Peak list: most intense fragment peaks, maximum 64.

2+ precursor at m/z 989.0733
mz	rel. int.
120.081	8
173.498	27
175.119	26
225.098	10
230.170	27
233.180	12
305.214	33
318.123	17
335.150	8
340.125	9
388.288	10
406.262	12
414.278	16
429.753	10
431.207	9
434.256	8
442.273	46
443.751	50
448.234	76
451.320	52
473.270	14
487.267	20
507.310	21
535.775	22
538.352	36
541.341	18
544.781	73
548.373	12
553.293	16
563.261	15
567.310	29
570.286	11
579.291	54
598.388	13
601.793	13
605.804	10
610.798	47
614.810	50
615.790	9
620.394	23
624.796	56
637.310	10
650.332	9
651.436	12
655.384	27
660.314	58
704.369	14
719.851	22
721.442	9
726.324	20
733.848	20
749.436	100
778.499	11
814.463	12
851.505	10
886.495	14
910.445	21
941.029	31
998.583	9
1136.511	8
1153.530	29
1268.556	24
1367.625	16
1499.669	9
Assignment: (+304.21)-HVNPVQALSEFK(+304.21) [highly likely, 90%]
Chemical formula: C78[13C]14H147N19[15N]4O24; Monoisotopic mass: 1976.1340 Da; Intensity explained: 16%; Source protein: Catenin alpha-1 (Ctnna1, Q5U302); Position in protein: 906-917; Neutral mass: 1976.132 Da
Assignments:
451.320	y1 +K(+304.21)
598.388	y2 +F
814.463	y4 +SE
998.583	y6 +AL
442.273	b1 +(+304.21)-H
541.341	b2 +V
655.384	b3 +N
851.505	b5 +PV
414.278	a1
120.081	imm. F
305.214	whole tag

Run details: The material is from Rattus norvegicus. Sample details: material: whole brain. Proteolysis: trypsin. The measurements used Orbitrap Fusion as the mass spectrometer and HCD for fragmentation.